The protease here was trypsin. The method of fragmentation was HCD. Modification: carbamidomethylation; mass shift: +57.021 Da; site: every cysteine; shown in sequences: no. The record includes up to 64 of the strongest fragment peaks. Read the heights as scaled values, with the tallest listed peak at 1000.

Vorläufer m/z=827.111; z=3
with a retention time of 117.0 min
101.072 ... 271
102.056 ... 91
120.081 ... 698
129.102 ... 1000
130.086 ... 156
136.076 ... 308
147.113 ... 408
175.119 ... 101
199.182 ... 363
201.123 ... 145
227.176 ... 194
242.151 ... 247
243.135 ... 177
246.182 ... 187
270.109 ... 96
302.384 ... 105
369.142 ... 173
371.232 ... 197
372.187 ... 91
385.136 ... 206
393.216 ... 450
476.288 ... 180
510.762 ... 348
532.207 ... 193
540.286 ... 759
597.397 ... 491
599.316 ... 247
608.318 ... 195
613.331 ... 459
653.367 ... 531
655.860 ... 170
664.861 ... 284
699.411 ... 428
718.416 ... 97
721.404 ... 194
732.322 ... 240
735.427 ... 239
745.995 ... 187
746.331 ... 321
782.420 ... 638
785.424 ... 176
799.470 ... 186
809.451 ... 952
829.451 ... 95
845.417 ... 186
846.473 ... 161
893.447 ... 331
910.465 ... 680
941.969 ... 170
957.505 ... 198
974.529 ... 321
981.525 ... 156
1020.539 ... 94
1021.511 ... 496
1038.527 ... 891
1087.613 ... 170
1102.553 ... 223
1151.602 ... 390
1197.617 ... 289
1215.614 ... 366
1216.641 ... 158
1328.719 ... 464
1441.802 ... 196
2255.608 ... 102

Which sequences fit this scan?
IIKLEPGDDFSLIQQEIFM[Oxidation]VK (0.99)

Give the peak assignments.
y1 at 147.113, y2 at 246.182, y3 at 393.216, y4 at 540.286, y5 at 653.367, y6 at 782.420, y7 at 910.465, y8 at 1038.527, y9 at 1151.602, y15^2 at 893.447, y16^2 at 941.969, b2 at 227.176, b5 at 597.397, b9 at 981.525, b11 at 1215.614, b11^2 at 608.318, b12 at 1328.719, b12^2 at 664.861, b13 at 1441.802, b13^2 at 721.404, b14^2 at 785.424, y1-H2O at 129.102, y1-NH3 at 130.086, y4-CH4SO at 476.288, y6-CH4SO at 718.416, y7-CH4SO at 846.473, y8-CH4SO at 974.529, y8-NH3 at 1021.511, y8-H2O^2 at 510.762, y9-CH4SO at 1087.613, b11-H2O at 1197.617, b11-H2O^2 at 599.316, b12-H2O^2 at 655.860, a2 at 199.182, SL internal at 201.123, IQ internal at 242.151, LE internal at 243.135, PGD internal at 270.109, KLE internal at 371.232, PGDD internal at 385.136, PGDDF internal at 532.207, imm Q at 101.072, imm E at 102.056, imm F at 120.081

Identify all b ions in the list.
b2, b5, b9, b11, b12, b13 and b14.

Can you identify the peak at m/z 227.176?
m/z 227.176 is identified as b2, representing the first 2 residues (II), charge 1+.

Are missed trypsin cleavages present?
Missed cleavage count: 1; located after K3.

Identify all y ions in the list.
y1, y2, y3, y4, y5, y6, y7, y8, y9, y15 and y16.